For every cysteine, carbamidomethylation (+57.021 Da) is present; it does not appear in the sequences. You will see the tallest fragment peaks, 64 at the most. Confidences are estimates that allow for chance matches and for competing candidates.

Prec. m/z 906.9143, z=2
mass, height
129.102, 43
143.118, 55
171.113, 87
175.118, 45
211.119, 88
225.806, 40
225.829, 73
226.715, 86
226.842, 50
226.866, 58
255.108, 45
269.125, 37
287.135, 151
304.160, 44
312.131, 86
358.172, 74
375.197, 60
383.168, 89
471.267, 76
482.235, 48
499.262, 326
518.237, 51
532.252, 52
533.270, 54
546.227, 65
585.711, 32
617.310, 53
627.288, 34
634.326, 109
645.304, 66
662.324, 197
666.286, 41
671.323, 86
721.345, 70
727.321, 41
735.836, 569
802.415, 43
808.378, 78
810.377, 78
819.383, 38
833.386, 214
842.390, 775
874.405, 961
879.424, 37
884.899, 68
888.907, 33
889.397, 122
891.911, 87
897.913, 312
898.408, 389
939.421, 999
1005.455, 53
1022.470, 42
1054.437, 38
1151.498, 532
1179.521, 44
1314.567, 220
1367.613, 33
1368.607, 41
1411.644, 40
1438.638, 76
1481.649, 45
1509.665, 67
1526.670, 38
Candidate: VAGDRYPDMSSTSAARE
Confidence in the match: near certain, 99%
Elemental formula: C73H117N23O29S; Precursor mass error: +1.8 ppm; Explained intensity: 71%; Backbone bonds with an ion: 14 of 16; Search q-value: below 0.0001; Precursor neutral mass: 1811.814 Da; Order taken from the database: V1-A2, G3-D4
Annotated peaks: y_2 304.160, y_3 375.197, y_5 533.270, y_6 634.326, y_7 721.345, y_8 808.378, y_9 939.421, y_10 1054.437, y_11 1151.498, y_12 1314.567, y_13^2 735.836, b_2 171.113, b_5 499.262, b_6 662.324, b_8 874.405, b_9 1005.455, b_11 1179.521, b_13 1367.613, b_14 1438.638, b_15 1509.665, b_16^2 833.386, y_2-17 287.135, y_3-17 358.172, y_13-17^2 727.321, b_5-17 482.235, b_6-17 645.304, a_2 143.118, a_5 471.267, parent-18^2 897.913, parent-17^2 898.408, internal DRYP 532.252, b_13 13C 1368.607

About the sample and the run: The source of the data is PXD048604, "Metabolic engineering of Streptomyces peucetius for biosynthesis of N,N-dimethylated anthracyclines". The origin of the sample is Streptomyces peucetius subsp. caesius. Proteins were proteolysed with trypsin. Peptides were fragmented with HCD and the spectra were recorded on Q Exactive HF.